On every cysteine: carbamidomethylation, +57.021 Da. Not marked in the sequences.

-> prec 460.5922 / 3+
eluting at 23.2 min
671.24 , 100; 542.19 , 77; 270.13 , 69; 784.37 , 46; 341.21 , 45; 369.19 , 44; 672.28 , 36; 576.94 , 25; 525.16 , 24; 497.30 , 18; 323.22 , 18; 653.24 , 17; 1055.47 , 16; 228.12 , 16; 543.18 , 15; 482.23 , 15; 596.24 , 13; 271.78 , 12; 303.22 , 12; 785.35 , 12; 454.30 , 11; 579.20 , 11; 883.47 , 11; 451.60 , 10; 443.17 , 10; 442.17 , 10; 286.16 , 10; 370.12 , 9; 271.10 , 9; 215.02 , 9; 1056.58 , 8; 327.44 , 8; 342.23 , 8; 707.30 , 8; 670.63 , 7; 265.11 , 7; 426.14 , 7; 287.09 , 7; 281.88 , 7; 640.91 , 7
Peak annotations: 303.22: y_2 +QR | 542.19: y_5 +GT(-18.01)V | 271.78: y_5++ | 671.24: y_6 +E | 784.37: y_7 +L | 883.47: y_8 +V | 442.17: y_8++ | 1055.47: y_10 +GD | 576.94: y_11++ +P | 640.91: y_12++ +K | 228.12: b_2 +VK | 497.30: b_5 +PGD | 596.24: b_6 +V | 286.16: y_2-NH3 | 525.16: y_5-NH3 | 653.24: y_6-H2O | 543.18: y_5 M+1 | 672.28: y_6 M+1 | 785.35: y_7 M+1 | 1056.58: y_10 M+1
Top hit: VKPGDVLEGT(-18.01)VQR (0.85)
Modified residues: dehydration on T10
Chemical formula: C60H102N18O19
Theoretical neutral mass: 1378.7569 Da
Share of listed intensity explained: 60%
Protein match: Small ribosomal subunit protein bS1 homolog (ypfD, P38494)
Position in protein: 270-282
Precursor neutral mass: 1378.755 Da

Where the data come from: The origin of the sample is Bacillus subtilis subsp. subtilis NCIB 3610 = ATCC 6051 = DSM 10. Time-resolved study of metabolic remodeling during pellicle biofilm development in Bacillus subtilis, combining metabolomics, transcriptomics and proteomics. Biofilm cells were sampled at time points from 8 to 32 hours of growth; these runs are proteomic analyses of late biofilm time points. Recorded for this sample: strain: NCIB 3610; material: pellicle biofilm cells; time: 28 h. The enzyme used for digestion was trypsin. The peptide ions were fragmented by HCD. Fragment m/z values are accurate only to about 0.5.